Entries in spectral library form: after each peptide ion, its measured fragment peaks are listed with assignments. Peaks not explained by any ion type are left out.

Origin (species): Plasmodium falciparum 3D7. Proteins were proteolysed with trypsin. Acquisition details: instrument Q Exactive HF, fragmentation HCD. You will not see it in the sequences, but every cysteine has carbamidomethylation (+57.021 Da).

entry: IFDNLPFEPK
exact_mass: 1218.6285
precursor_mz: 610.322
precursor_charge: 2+
productMz: [86.097, 87.056, 102.055, 120.081, 129.102, 130.086, 147.113, 217.134, 226.155, 230.077, 233.165, 235.107, 244.166, 245.129, 261.159, 263.103, 277.118, 343.163, 355.197, 373.209, 374.171, 376.188, 377.145, 520.273, 617.329, 959.488]
rel: [100, 6, 4, 67, 10, 3, 7, 8, 7, 9, 26, 2, 34, 16, 6, 4, 2, 4, 13, 2, 25, 2, 7, 3, 23, 5]
assignment: ["imm L/I", "imm N", "imm E", "imm F", "y1-18", "y1-17", "y1", "internal PF-28", "y2-18", "internal DN", "a2", "internal FD-28", "y2", "internal PF", "b2", "internal FD", "internal FE", "internal DNL", "y3-18", "y3", "internal PFE", "b3", "internal FDN", "y4", "y5", "y8"]
Match confidence: 99%

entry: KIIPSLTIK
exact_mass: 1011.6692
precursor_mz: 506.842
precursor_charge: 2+
productMz: [74.061, 84.081, 86.097, 101.108, 129.102, 130.086, 147.113, 224.175, 225.159, 242.184, 260.196, 280.165, 298.175, 327.276, 337.258, 355.270, 361.243, 399.222, 512.306, 561.363, 640.402, 658.412, 771.493]
rel: [4, 73, 100, 7, 72, 11, 15, 5, 4, 4, 5, 8, 7, 4, 6, 5, 7, 11, 4, 3, 3, 22, 7]
assignment: ["imm T", "imm K-17", "imm L/I", "a1", "y1-18", "y1-17", "y1", "b2-18", "b2-17", "b2", "y2", "internal IPS-18", "internal IPS", "a3", "b3-18", "b3", "y3", "internal PSLT", "internal PSLTI", "y5", "y6-18", "y6", "y7"]
Match confidence: 99%

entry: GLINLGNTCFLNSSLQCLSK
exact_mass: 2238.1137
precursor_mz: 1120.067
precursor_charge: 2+
productMz: [171.111, 200.139, 228.134, 234.144, 284.197, 285.156, 347.228, 381.214, 507.259, 511.326, 617.308, 618.290, 635.315, 748.389, 835.429, 922.464, 1019.471, 1036.500, 1149.579, 1296.658, 1456.678, 1728.813]
rel: [31, 35, 100, 38, 30, 50, 26, 30, 86, 14, 21, 31, 30, 30, 37, 50, 21, 49, 35, 20, 19, 24]
assignment: ["b2", "internal IN-28", "internal IN", "y2", "b3", "internal NLG", "y3", "b4-17", "y4", "b5", "y5-18", "y5-17", "y5", "y6", "y7", "y8", "y9-17", "y9", "y10", "y11", "y12", "y15"]
Match confidence: 99%

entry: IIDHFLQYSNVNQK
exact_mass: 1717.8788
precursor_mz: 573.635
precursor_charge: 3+
productMz: [120.081, 129.102, 130.086, 136.076, 147.113, 186.124, 199.180, 202.082, 214.119, 225.098, 240.134, 243.110, 253.093, 257.161, 258.144, 275.172, 365.145, 366.178, 372.188, 389.215, 400.161, 451.265, 479.260, 488.286, 513.245, 598.336, 602.326, 626.330, 672.330, 689.359, 739.418, 852.423, 867.473]
rel: [52, 31, 17, 100, 24, 7, 19, 13, 9, 12, 5, 10, 30, 6, 21, 10, 6, 18, 13, 28, 25, 8, 16, 8, 16, 13, 10, 35, 7, 18, 13, 9, 8]
assignment: ["imm F", "y1-18", "y1-17", "imm Y", "y1", "internal NV-28", "a2", "internal SN", "internal NV", "internal DH-28", "b4^2", "internal NQ", "internal DH", "y2-18", "y2-17", "y2", "internal YSN", "internal IDH", "y3-17", "y3", "internal DHF", "a4", "b4", "y4", "internal IDHF", "a5", "y5", "b5", "y6-17", "y6", "b6", "y7", "b7"]
Match confidence: 99%